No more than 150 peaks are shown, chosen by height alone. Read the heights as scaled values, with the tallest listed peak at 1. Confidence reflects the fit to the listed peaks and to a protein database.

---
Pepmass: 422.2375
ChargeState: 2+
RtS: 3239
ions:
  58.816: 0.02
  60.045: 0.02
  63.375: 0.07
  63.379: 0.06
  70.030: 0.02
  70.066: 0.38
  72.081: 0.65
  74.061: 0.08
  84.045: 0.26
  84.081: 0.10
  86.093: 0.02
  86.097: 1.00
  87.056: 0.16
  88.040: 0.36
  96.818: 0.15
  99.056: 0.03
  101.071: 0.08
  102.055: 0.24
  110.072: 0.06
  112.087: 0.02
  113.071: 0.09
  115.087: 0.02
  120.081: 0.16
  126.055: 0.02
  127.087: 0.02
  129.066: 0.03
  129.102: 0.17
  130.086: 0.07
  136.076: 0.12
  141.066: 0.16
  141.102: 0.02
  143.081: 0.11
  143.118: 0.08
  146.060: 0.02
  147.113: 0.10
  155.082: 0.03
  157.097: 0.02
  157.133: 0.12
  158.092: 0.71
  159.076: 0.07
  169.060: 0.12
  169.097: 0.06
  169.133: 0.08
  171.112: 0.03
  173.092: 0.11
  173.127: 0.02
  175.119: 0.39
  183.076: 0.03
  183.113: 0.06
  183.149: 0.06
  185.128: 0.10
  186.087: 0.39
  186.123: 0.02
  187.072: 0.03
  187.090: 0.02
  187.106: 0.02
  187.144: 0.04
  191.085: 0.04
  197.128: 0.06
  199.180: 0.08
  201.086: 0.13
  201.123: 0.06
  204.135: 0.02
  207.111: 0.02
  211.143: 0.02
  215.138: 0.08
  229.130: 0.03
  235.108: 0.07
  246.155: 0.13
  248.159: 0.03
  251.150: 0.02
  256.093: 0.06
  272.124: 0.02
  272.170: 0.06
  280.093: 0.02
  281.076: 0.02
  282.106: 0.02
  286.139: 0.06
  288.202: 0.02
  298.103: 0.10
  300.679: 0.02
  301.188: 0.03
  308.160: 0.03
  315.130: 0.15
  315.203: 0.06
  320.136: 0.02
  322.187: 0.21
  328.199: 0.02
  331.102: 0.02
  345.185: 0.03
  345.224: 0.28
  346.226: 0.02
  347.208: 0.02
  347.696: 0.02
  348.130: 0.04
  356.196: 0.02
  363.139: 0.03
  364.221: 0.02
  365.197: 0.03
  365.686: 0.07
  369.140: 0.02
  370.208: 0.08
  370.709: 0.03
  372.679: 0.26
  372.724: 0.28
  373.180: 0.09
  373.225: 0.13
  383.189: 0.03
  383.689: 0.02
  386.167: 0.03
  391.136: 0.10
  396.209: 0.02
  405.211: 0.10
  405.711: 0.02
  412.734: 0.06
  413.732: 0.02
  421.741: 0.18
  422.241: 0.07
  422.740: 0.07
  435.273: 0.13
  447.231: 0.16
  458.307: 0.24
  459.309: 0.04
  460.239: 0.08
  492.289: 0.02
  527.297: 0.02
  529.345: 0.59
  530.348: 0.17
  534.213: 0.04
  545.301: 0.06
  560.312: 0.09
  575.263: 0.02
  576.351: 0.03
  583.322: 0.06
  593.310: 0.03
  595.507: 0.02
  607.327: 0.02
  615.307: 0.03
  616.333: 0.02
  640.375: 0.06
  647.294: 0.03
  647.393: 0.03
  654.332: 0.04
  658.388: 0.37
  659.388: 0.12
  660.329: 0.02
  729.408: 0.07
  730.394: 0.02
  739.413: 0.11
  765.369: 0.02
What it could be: {"NAEAIVAR": "99%"}
PTMs: none
Monoisotopic mass: 842.4610 Da
Explained intensity: 49%
Peptide ends: one end was not made by the enzyme
Residues whose order the peaks leave open: N1-A2
Labelled peaks: 175.119 is y1, 246.155 is y2, 345.224 is y3, 458.307 is y4, 529.345 is y5, 658.388 is y6, 186.087 is b2, 315.130 is b3, 386.167 is b4, 229.130 is y2-NH3, 328.199 is y3-NH3, 640.375 is y6-H2O, 169.060 is b2-NH3, 298.103 is b3-NH3, 369.140 is b4-NH3, 87.056 is a1, 158.092 is a2, 143.118 is int(VA-CO), 157.133 is int(AI-CO), 171.112 is int(VA), 173.092 is int(AE-CO), 183.076 is int(AE-H2O), 185.128 is int(AI), 201.086 is int(AE), 272.124 is int(AEA), 72.081 is imm. V, 84.045 is imm. E-H2O, 86.097 is imm. L/I, 102.055 is imm. E, 112.087 is imm. R-NH3, 187.090 is b2 13C, 346.226 is y3 13C, 459.309 is y4 13C, 530.348 is y5 13C, 659.388 is y6 13C

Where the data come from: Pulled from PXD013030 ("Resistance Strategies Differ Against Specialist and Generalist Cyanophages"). Recorded for this sample: organism: Synechococcus; treatment: cyanophage infection. Digestion protease: trypsin. Spectra were acquired by HCD fragmentation; the instrument was Q Exactive.